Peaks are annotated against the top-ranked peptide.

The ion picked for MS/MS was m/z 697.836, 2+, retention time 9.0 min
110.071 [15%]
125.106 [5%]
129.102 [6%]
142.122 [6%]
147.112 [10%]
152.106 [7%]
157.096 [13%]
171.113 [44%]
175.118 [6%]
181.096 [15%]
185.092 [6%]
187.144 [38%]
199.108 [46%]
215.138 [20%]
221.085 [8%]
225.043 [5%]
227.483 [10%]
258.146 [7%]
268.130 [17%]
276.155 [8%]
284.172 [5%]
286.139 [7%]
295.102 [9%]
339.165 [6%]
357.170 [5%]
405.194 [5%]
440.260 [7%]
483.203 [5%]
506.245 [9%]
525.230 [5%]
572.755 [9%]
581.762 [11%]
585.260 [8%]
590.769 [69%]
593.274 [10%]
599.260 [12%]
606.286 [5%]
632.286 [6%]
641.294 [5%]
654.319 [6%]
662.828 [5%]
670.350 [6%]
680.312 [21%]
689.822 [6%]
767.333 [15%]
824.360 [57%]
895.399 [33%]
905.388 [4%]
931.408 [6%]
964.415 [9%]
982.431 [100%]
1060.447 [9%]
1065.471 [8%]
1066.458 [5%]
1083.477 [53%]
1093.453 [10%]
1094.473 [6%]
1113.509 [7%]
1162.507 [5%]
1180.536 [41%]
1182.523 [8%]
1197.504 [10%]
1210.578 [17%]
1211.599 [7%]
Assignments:
mz,ion
129.10,y(1)-H2O
147.11,y(1)
171.11,internal-TP-CO
181.10,internal-TP-H2O
187.14,a(2)
199.11,internal-TP
215.14,b(2)
258.15,y(2)-H2O
268.13,internal-PTS-H2O
276.16,y(2)
286.14,internal-PTS
405.19,y(3)
483.20,y(10)-NH3^2
506.25,y(4)
581.76,y(12)-H2O^2
590.77,y(12)^2
593.27,y(5)
632.29,y(13)-H2O^2
641.29,y(13)^2
680.31,y(6)
767.33,y(7)
824.36,y(8)
895.40,y(9)
964.42,y(10)-H2O
982.43,y(10)
1065.47,y(11)-H2O
1066.46,y(11)-NH3
1083.48,y(11)
1162.51,y(12)-H2O
1180.54,y(12)
Top candidate: LTPTSAGSSSTEEK, probability 0.99
Intensity explained: 73%
Backbone bonds with an ion: 13 of 13
Taxon: Bos taurus
Observed mass: 1393.657 Da

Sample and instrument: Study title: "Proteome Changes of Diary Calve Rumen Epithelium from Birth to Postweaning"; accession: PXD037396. The sample material stems from Bos taurus. Rumen epithelium ground in liquid nitrogen, lysed in urea buffer, reduced, alkylated, acetone precipitated, trypsin digested and C18 desalted. Label-free nanoLC-MS/MS on a C18 column with a Q Exactive HF, data-dependent top-40 HCD. Protein cleavage by trypsin. Instrument: Q Exactive HF; fragmentation: HCD.